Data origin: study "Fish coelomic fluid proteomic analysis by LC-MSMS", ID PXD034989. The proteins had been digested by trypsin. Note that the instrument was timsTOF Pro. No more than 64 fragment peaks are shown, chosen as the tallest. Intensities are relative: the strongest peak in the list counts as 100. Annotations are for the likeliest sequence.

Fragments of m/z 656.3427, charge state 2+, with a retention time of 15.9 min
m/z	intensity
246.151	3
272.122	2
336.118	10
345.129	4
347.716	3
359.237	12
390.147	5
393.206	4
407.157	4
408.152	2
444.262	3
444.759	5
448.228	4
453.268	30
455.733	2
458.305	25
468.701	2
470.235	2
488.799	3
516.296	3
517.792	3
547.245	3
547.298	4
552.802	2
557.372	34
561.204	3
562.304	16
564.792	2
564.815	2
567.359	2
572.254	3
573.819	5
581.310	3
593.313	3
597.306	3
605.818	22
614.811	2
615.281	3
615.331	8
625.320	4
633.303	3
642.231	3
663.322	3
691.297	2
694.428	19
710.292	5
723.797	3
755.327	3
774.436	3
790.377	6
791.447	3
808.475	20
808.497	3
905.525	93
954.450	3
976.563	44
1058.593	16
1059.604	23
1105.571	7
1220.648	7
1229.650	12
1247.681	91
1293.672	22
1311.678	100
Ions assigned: 246.15 is y2 | 359.24 is y3 | 458.31 is y4 | 557.37 is y5 | 694.43 is y6 | 347.72 is y6^2 | 808.48 is y7 | 905.53 is y8 | 453.27 is y8^2 | 976.56 is y9 | 562.30 is y10^2 | 605.82 is y11^2 | 336.12 is b3 | 407.16 is b4 | 791.45 is y7-NH3 | 444.76 is y8-NH3^2 | 1059.60 is y10-CH4SO | 573.82 is y11-CH4SO^2 | 597.31 is y11-NH3^2 | 272.12 is b3-CH4SO | 790.38 is b8-CH4SO | 1311.68 is parent | 448.23 is PNHV internal | 547.30 is PNHVV internal
Best candidate: TSM[+15.9949]APNHVVLAR, confident
Monoisotopic mass: 1310.6765 Da
Mass error: -4.3 ppm
Bond coverage: 10 of 11
From protein: Complement component 5 (c5, A0A8C9XJE4)
Residues: 67-78
Measured neutral mass: 1310.671 Da